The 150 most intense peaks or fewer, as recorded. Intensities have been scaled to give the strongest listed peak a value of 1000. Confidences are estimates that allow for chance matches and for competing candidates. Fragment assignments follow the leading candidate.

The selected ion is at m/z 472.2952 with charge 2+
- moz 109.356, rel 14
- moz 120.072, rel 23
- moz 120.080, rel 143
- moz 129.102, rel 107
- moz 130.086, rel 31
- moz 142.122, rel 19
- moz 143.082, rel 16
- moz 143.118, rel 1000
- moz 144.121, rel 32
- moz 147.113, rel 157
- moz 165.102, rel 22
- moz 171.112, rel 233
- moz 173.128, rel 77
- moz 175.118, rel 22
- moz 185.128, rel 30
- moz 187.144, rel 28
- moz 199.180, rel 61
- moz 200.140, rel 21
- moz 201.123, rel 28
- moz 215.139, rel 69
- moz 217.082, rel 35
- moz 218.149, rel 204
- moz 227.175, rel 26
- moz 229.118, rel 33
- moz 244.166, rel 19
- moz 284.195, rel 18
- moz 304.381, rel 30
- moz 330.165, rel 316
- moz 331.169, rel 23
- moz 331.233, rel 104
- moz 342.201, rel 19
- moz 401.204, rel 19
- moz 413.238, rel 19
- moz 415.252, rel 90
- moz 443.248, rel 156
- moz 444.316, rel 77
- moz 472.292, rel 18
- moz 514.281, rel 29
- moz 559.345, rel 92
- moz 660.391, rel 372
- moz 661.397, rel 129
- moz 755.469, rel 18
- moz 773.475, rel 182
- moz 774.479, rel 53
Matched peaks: 147.11 (y1), 218.15 (y2), 331.23 (y3), 444.32 (y4), 559.35 (y5), 660.39 (y6), 773.48 (y7), 171.11 (b2), 284.20 (b3), 129.10 (y1-H2O), 130.09 (y1-NH3), 200.14 (y2-H2O), 201.12 (y2-NH3), 755.47 (y7-H2O), 143.12 (a2), 472.29 (precursor++), 185.13 (int(IA)), 187.14 (int(IT-CO)), 199.18 (int(LI-CO)), 215.14 (int(IT)), 217.08 (int(TD)), 227.18 (int(LI)), 229.12 (int(DL)), 330.17 (int(ITD)), 342.20 (int(DLI)), 413.24 (int(DLIA)), 443.25 (int(LITD)), 144.12 (a2 13C), 331.17 (int(ITD) 13C), 661.40 (y6 13C), 774.48 (y7 13C)
Putative peptide: GLITDLIAK (99%)
Modifications: none
Calculated mass: 942.5750 Da
Mass error: +0.9 ppm
Matched intensity: 88%
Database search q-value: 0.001
Neutral mass: 942.576 Da
Residues whose order the peaks leave open: G1-L2

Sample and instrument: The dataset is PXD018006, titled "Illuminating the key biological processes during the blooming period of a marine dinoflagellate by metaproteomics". Sample origin: Prorocentrum donghaiense. Conditions of this sample: material: cells (field phytoplankton); setting: coastal sea, dinoflagellate bloom area; extract: tryptic peptides, high-pH reversed-phase fraction. The sample was digested using trypsin. The instrument was Q Exactive HF, and the fragmentation method was HCD.